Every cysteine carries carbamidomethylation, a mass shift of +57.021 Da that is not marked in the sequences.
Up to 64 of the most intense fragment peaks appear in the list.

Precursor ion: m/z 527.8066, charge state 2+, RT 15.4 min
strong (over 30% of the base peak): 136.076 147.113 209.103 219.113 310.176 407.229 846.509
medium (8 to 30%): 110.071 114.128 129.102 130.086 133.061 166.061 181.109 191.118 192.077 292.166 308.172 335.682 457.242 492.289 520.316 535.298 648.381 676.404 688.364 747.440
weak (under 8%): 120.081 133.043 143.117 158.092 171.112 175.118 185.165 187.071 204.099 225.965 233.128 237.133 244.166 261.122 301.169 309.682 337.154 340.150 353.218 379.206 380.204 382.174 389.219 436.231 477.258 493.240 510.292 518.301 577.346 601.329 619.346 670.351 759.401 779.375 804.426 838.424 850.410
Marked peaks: 147.113 y1, 310.176 y2, 407.229 y3, 520.316 y4, 676.404 y6, 747.440 y7, 846.509 y8, 492.289 y9++, 209.103 b2, 308.172 b3, 379.206 b4, 436.231 b5, 535.298 b6, 648.381 b7, 129.102 y1-H2O, 130.086 y1-NH3, 292.166 y2-H2O, 389.219 y3-H2O, 181.109 a2, 143.117 internal VA-CO, 171.112 internal VA, 233.128 internal PY-CO, 237.133 internal HV, 261.122 internal PY, 110.071 immonium H, 136.076 immonium Y
Rank 1: AHVAGVLPYK (prob. 0.99)
Mods: none | Explained intensity: 66% | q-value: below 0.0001

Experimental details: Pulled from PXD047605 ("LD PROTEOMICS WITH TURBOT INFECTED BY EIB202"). Sampled organism(s): Scophthalmus maximus. Conditions of this sample: material: liver lipid droplets; time: 48 hours post-injection; treatment: PBS injection (control). enzyme=trypsin. Instrument: Q Exactive HF (fragmentation by HCD).